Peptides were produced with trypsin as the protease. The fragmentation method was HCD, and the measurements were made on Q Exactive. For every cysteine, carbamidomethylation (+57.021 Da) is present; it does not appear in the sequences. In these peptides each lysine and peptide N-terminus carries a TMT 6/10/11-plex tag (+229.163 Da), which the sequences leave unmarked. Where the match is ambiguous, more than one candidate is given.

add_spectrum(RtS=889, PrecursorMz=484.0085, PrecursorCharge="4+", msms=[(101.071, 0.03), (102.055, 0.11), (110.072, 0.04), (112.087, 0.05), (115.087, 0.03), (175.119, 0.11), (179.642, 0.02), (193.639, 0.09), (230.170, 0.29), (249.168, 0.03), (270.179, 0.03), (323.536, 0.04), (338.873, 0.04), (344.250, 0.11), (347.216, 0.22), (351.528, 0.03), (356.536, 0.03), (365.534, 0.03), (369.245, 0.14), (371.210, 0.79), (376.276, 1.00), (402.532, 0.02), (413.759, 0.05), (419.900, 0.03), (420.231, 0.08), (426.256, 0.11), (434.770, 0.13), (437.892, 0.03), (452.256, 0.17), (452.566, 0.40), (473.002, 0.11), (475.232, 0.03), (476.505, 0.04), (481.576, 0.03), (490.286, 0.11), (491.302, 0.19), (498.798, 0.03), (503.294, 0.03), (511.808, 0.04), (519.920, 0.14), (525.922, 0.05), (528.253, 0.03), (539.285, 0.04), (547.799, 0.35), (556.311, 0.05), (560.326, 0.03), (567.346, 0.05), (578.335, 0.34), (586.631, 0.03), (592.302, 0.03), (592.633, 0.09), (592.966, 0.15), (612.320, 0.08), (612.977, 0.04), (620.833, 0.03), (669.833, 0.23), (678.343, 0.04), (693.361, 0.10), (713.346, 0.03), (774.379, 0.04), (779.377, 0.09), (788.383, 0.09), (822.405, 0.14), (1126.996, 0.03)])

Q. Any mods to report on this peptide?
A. No, none to report.

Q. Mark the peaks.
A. y1 +K at 376.276; y2 +D at 491.302; y3 +S at 578.335; y4 +D at 693.361; y5 +E at 822.405; y12 2+ at 774.379; b1 2+ +R at 193.639; b6 2+ at 434.770; b7 2+ +Q at 498.798; b8 2+ +D at 556.311; b8 3+ at 371.210; b9 2+ +E at 620.833; b10 2+ +D at 678.343; b10 3+ at 452.566; b11 3+ +S at 481.576; b12 2+ +D at 779.377; b12 3+ at 519.920; y3-H2O at 560.326; b3-NH3 at 567.346; b6-NH3 2+ at 426.256; b7-NH3 2+ at 490.286; b8-NH3 2+ at 547.799; b9-NH3 2+ at 612.320; b10-NH3 2+ at 669.833; b11-NH3 2+ at 713.346; Imm-Q at 101.071; Imm-E at 102.055; Imm-R-NH3 at 112.087; whole tag at 230.170

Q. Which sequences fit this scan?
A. RPTAGRQDEDSDK [99%]